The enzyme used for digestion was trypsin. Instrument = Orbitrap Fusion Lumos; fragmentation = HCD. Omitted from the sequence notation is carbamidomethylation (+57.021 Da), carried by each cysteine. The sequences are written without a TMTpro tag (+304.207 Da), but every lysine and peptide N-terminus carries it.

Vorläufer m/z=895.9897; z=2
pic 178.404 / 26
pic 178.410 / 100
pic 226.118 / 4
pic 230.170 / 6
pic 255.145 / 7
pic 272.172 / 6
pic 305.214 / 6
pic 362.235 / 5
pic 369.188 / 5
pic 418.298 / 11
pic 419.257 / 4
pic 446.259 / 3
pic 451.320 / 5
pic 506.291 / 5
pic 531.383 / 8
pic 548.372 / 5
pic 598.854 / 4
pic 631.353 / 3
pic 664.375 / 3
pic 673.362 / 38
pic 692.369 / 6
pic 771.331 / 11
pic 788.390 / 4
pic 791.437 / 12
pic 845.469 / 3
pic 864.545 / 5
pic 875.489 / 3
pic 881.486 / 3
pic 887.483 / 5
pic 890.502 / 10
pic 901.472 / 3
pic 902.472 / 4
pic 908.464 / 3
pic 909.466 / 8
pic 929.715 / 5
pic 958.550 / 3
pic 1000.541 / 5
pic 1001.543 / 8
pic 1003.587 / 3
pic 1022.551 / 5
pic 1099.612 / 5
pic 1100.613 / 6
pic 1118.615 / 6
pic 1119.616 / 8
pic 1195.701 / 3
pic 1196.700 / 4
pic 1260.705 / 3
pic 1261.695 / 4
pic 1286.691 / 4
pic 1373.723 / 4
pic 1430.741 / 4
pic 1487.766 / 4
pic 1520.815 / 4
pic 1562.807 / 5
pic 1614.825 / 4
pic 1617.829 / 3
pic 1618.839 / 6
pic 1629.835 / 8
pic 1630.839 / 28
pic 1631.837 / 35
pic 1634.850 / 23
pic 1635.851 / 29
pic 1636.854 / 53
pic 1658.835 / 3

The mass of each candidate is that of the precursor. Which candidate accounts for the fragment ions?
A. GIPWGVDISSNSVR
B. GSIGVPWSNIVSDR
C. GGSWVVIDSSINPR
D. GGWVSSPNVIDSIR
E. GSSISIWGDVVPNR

Option: C; peptide: GGSWVVIDSSINPR. Matches (b and y ions) = 2 for A, 1 for B, 14 for C, 4 for D and 1 for E.

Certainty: 0.99
Identified fragments: 673.362 -> y6; 791.437 -> b5; 890.502 -> b6; 255.145 -> y2-NH3; 272.172 -> y2; 305.214 -> intact tag; 1100.613 -> b8-H2O; 692.369 -> b4; 1118.615 -> b8; 1099.612 -> y10; 506.291 -> b3; 362.235 -> b1; 1000.541 -> y9; 887.483 -> precursor-NH3++; 369.188 -> y3-NH3; 788.390 -> y7; 419.257 -> b2; 902.472 -> y8 13C; 1003.587 -> b7; 664.375 -> a4; 901.472 -> y8